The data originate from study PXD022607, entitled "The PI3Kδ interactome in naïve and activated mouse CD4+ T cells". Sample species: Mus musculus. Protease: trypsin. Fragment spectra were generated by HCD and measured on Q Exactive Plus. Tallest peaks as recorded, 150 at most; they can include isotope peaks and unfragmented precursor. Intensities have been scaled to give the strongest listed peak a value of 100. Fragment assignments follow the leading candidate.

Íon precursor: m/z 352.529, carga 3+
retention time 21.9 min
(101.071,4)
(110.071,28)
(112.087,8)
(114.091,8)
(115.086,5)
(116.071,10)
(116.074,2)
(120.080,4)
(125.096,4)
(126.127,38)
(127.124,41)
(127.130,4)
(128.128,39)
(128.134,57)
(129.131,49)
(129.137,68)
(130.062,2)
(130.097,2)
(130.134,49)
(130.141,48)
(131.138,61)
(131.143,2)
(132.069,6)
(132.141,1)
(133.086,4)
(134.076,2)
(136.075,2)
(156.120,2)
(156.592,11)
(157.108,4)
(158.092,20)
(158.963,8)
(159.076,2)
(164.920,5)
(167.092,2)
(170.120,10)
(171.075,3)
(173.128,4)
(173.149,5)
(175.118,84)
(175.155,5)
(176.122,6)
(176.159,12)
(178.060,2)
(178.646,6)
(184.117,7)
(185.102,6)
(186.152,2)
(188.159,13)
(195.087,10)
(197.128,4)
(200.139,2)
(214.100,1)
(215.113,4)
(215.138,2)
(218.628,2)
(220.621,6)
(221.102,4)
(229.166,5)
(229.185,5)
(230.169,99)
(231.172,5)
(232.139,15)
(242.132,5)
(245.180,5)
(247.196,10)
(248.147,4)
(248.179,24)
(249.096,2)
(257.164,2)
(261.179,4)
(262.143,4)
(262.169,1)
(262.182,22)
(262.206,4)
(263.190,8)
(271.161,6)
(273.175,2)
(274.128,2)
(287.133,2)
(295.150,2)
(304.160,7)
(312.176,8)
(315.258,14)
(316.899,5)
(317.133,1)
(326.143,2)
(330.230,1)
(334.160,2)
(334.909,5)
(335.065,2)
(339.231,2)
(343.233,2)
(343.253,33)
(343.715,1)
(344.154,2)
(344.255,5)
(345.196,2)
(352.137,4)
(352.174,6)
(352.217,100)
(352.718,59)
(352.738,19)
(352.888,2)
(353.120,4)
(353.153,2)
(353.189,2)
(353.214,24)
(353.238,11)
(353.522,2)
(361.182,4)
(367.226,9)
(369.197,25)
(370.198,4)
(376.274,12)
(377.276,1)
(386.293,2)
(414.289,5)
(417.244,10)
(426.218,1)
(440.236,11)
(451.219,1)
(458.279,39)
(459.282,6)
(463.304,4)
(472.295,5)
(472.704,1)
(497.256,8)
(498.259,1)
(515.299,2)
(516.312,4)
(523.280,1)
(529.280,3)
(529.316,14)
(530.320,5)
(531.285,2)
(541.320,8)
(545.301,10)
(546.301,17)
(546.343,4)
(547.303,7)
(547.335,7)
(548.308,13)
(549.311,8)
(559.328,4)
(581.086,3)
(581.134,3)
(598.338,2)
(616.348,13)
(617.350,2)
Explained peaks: imm H 110.071; imm R-NH3 112.087; reporter ion 126.127; reporter ion 127.124; reporter ion 127.130; reporter ion 128.128; reporter ion 128.134; reporter ion 129.131; reporter ion 129.137; reporter ion 130.134; reporter ion 130.141; reporter ion 131.138; reporter ion 131.143; reporter ion 13C 132.141; y2^2 156.592; y1-H2O 157.108; y1-NH3 158.092; y1 175.118; y1 13C 176.122; y3^2 185.102; y4^2 220.621; tag ion 230.169; tag ion 13C 231.172; internal TGAG 287.133; y2-NH3 295.150; y2 312.176; a1 315.258; b1 343.253; b1 13C 344.255; y3 369.197; y3 13C 370.198; y4 440.236; b2 458.279; b2 13C 459.282; y5 497.256; y5 13C 498.259; b3-H2O 541.320; b3 559.328; b4-H2O 598.338; b4 616.348; b4 13C 617.350
Top hit: (tmt)-LDTGAGHR
Estimated confidence: 99%
Other possibilities: n/a
Modified residues: a TMT 6/10/11-plex tag on the N-terminus
Elemental formula: C41[13C]4H75N14[15N]O14
Calculated monoisotopic mass: 1054.5722 Da
Share of listed intensity explained: 56%
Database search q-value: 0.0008
Neutral mass: 1054.565 Da